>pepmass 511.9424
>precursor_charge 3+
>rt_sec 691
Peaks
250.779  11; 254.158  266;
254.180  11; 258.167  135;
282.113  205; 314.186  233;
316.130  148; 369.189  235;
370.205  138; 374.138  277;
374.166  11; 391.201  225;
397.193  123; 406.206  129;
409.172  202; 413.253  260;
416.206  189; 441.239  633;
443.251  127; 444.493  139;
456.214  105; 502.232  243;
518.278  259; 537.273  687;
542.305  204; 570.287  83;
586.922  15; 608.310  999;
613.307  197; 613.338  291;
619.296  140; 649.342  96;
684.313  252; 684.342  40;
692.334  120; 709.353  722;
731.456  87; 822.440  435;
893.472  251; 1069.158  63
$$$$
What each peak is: 608.310 y5+; 709.353 y6+; 537.273 y4+; 441.239 b5+; 822.440 y7+; 413.253 a5+; 893.472 y8+; 370.205 b4+; 692.334 y6-NH3+; 570.287 b6+
Hits:
#1 VAQAAEAALTAFNEK, 0.99
Elemental formula: C67H108N18O23
Error: +14.3 ppm
Matched intensity: 48%
Cleavages seen: 8 of 14
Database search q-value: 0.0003
Precursor neutral mass: 1532.805 Da

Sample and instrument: Digestion was done with trypsin.